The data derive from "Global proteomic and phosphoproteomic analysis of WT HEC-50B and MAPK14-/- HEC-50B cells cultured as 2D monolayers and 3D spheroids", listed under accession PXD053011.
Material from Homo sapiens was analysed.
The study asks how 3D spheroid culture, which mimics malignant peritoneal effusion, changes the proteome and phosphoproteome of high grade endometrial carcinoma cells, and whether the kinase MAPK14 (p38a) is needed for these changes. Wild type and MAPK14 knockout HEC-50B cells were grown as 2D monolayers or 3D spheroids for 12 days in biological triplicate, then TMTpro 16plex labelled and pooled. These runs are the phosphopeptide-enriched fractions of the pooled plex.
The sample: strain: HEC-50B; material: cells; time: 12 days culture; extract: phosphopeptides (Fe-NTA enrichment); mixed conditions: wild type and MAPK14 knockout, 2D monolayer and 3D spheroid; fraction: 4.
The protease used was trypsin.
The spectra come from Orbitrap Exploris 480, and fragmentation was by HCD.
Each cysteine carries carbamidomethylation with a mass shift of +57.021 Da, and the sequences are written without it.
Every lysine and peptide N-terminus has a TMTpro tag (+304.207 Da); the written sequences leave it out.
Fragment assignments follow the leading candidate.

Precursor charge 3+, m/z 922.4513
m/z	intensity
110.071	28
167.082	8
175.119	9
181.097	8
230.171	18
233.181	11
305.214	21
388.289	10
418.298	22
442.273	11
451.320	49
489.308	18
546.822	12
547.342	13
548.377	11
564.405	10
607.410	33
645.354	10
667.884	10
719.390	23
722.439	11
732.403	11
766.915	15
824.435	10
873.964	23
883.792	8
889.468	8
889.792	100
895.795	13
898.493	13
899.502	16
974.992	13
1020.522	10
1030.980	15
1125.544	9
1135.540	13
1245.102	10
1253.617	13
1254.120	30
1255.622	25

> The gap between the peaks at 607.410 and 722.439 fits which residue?
Difference 115.029, in line with aspartate (D) (residue mass 115.027).

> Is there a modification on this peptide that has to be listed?
Yes, report phosphorylation on S9.

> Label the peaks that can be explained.
  451.320 y1
  607.410 y3
  722.439 y4
  489.308 y6²⁺
  546.822 y7²⁺
  667.884 y9²⁺
  732.403 y10²⁺
  418.298 b1
  547.342 b2
  719.390 b4
  1020.522 b7
  1135.540 b8
  766.915 y11-H3PO4²⁺
  824.435 y12-H3PO4²⁺
  873.964 y13-H3PO4²⁺
  974.992 y15-H3PO4²⁺
  1125.544 y18-H3PO4²⁺
  1030.980 b16-H3PO4²⁺
  889.792 precursor-H3PO4³⁺
  305.214 intact tag

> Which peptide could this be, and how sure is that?
LEGDSDVDS(ph)ELEDRVDGVK (99%)

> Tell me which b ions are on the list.
b1, b2, b4, b7 and b8.